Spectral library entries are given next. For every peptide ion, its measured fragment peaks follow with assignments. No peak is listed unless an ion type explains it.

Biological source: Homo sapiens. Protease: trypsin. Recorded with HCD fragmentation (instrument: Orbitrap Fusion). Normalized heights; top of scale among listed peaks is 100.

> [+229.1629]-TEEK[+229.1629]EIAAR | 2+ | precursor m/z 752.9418
(744.430 100) "precursor-17^2"
(175.119 36) "y1"
(230.170 32) "tag ion"
(743.938 24) "precursor-18^2"
(1330.747 22) "b8"
(430.278 21) "y4"
(1075.599 13) "b5"
(665.885 12) "b8^2"
(916.575 10) "y6"
(1045.621 10) "y7"
(630.368 10) "b7^2"
(523.314 10) "y7^2"
(1259.721 9) "b7"
(1174.662 9) "y8"
(589.302 8) "b3"
(331.217 8) "b1"
(594.849 8) "b6^2"
(458.794 8) "y6^2"
(460.262 7) "b2"
(1047.615 6) "a5"
Confidence: 99%

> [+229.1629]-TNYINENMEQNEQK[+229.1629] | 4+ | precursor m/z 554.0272
(608.325 100) "b3"
(376.276 96) "y1"
(445.261 48) "b2"
(504.335 41) "y2"
(136.076 37) "imm(Y)"
(580.330 28) "a3"
(721.410 22) "b4"
(230.170 18) "tag ion"
(244.093 17) "NE internal"
(633.378 14) "y3"
(747.421 14) "y4"
(487.308 11) "y2-17"
(835.453 10) "b5"
(104.053 10) "imm(M)"
(102.055 9) "imm(E)"
(226.082 8) "NE-18 internal"
(875.480 8) "y5"
(358.136 7) "NEN internal"
(615.367 7) "y3-18"
(1004.520 6) "y6"
(1078.538 6) "b7"
(858.453 5) "y5-17"
(261.090 5) "ME internal"
(730.394 5) "y4-17"
Confidence: 99%